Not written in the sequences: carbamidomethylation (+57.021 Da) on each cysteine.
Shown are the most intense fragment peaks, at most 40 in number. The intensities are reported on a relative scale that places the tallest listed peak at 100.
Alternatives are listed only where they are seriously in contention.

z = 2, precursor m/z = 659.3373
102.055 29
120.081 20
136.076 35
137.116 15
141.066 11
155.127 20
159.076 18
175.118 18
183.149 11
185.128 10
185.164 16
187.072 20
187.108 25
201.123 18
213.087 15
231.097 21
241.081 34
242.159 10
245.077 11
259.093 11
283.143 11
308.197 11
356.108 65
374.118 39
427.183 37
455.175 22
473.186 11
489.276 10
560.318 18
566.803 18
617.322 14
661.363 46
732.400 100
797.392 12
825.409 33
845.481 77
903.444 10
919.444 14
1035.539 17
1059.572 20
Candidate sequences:
1. Q[Deamidated]EDVIATANLSR	confident
Elemental formula: C54H92N16O22
Theoretical neutral mass: 1316.6572 Da
Precursor error: +2.2 ppm
Matched intensity: 59%
Backbone bonds with an ion: 8 of 11
Observed mass: 1316.660 Da
Peaks accounted for:
102.06 a1
175.12 y1
185.13 int IA
201.12 int LS
231.10 a2
241.08 b2-H2O
245.08 int ED
259.09 b2
356.11 b3-H2O
374.12 b3
455.18 b4-H2O
473.19 b4
489.28 y4
560.32 y5
661.36 y6
732.40 y7
845.48 y8
1059.57 y10

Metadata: Organism of origin: Homo sapiens. Experimental condition: method: SILAC spike-in standard, Q Exactive LC-MS/MS. The enzyme used for digestion was trypsin. Precursor fragmentation: HCD.